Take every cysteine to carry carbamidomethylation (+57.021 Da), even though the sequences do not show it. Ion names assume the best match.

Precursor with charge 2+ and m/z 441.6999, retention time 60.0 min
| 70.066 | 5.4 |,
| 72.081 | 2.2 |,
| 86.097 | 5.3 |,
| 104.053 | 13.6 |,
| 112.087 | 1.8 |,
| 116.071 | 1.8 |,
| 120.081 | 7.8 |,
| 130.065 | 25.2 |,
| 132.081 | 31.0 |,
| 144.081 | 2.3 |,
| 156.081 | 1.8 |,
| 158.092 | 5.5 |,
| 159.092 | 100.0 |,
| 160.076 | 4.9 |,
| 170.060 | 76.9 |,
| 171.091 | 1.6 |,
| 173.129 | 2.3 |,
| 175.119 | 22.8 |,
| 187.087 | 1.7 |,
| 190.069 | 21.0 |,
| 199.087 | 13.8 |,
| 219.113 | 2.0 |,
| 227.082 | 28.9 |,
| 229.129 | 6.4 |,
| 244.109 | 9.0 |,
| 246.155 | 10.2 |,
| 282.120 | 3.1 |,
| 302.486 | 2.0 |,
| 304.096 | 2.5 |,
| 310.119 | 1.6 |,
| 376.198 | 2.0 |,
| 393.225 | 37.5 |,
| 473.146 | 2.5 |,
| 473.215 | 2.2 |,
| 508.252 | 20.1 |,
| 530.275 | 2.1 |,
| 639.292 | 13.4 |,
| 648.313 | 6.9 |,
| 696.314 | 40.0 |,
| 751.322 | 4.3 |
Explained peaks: 175.12 = y1 | 246.16 = y2 | 393.23 = y3 | 508.25 = y4 | 639.29 = y5 | 696.31 = y6 | 244.11 = b2 | 158.09 = y1-NH3 | 229.13 = y2-NH3 | 376.20 = y3-NH3 | 219.11 = internal FA | 304.10 = internal GMD | 104.05 = immonium M | 112.09 = immonium R-NH3 | 120.08 = immonium F | 159.09 = immonium W
Candidates: {"WGMDFAR": "99%"}
Molecular formula: C40H55N11O10S
Calculated monoisotopic mass: 881.3854 Da
Error: -0.2 ppm
Explained intensity: 54%
Precursor neutral mass: 881.385 Da

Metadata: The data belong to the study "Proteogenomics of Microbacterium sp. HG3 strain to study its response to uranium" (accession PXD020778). This sample is of Microbacterium sp. origin. Experimental condition: strain: HG3. Protease used: trypsin. Acquisition instrument: Q Exactive HF.